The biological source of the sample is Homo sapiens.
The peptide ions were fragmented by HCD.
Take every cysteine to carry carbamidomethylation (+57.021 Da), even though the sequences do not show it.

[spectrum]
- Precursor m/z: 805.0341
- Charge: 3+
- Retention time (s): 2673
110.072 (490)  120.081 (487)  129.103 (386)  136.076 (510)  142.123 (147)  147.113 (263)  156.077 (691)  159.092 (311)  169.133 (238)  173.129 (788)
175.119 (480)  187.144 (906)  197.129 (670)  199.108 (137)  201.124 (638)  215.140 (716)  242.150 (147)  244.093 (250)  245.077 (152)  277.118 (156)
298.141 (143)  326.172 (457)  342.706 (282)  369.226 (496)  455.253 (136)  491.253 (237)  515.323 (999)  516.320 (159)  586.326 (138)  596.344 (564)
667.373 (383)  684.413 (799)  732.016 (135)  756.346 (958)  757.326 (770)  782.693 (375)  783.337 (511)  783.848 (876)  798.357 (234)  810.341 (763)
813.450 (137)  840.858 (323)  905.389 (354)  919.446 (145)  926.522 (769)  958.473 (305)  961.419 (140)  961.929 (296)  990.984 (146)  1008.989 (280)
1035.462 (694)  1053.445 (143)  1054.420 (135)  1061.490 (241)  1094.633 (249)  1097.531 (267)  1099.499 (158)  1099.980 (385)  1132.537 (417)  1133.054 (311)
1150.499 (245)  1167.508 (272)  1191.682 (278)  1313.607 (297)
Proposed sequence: LTEFLQ[Deamidated]DPDRYYDPNGFNAH
Posterior probability: 0.75
Close rivals: LTEFLQDPDRYYDPN[Deamidated]GFNAH (confidence 0.10); another sequence or form (confidence 0.15)
Same sequence; the site is what is uncertain.
Protein's organism: Homo sapiens | Neutral mass: 2412.080 Da
Ion assignments, assuming the first:
mz,ion
156.077,y1
756.346,y7
783.337,y13++
840.858,y14++
905.389,y15++
961.929,y16++
1035.462,y17++
1099.980,y18++
1150.499,y19++
215.140,b2
491.253,b4
197.129,b2-H2O
326.172,b3-H2O
586.326,b5-H2O
187.144,a2
810.341,internal-PDRYYD
110.072,H immonium
120.081,F immonium
136.076,Y immonium